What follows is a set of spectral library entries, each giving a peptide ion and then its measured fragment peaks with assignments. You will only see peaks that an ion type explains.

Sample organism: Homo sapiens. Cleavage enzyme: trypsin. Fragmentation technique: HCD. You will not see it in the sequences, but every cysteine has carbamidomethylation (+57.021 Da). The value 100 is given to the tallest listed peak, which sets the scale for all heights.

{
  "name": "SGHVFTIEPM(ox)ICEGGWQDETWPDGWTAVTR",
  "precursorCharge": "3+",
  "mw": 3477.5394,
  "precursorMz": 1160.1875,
  "msms": [[110.072, 4, "immonium H"], [120.081, 6, "immonium F"], [159.092, 15, "immonium W"], [175.119, 8, "y1"], [231.113, 5, "internal-FT-H2O"], [244.094, 9, "internal-QD"], [245.096, 9, "internal-PM(ox)"], [249.124, 9, "internal-FT"], [276.168, 11, "y2"], [282.120, 15, "b3"], [358.180, 5, "internal-PM(ox)I"], [375.236, 5, "y3"], [381.189, 15, "b4"], [446.273, 7, "y4"], [501.754, 6, "y9^2"], [528.258, 10, "b5"], [547.321, 13, "y5"], [611.295, 6, "b6-H2O"], [629.304, 8, "b6"], [724.378, 12, "b7-H2O"], [733.399, 4, "y6"], [742.389, 10, "b7"], [790.422, 27, "y7"], [843.438, 4, "a8"], [853.424, 5, "b8-H2O"], [871.433, 33, "b8"], [905.449, 6, "y8"], [1002.502, 100, "y9"], [1115.519, 6, "b10"], [1188.582, 20, "y10"], [1228.609, 5, "b11"], [1289.630, 12, "y11"], [1418.670, 5, "y12"], [1533.700, 9, "y13"], [1661.764, 4, "y14"]]
}
Posterior probability: 99%